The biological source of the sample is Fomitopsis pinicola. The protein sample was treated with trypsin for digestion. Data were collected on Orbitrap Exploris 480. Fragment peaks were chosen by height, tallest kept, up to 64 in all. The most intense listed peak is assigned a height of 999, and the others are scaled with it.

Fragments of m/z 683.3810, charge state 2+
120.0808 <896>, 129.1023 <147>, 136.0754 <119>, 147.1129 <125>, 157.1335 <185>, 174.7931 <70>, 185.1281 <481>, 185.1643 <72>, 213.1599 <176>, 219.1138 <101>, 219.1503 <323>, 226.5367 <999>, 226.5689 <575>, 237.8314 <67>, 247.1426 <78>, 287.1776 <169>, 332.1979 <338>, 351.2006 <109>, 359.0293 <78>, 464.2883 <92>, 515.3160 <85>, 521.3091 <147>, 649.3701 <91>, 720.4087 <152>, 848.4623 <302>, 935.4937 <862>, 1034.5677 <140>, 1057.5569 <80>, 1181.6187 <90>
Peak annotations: y1 (147.1129), y3 (351.2006), y4 (464.2883), y5 (521.3091), y6 (649.3701), y7 (720.4087), y9 (848.4623), y10 (935.4937), y11 (1034.5677), y12 (1181.6187), b2 (185.1281), b3 (332.1979), y1-H2O (129.1023), a2 (157.1335), AF internal (219.1138), FV-CO internal (219.1503), FV internal (247.1426), F immonium (120.0808)
Rank 1: IAFVSGAAQGIGFK
Probability: 99%
PTMs: none | Theoretical neutral mass: 1364.7452 Da | Backbone bonds with an ion: 10 of 13 | From protein: NAD-binding protein (FOMPIDRAFT_120251, S8FAK1) | Neutral mass: 1364.747 Da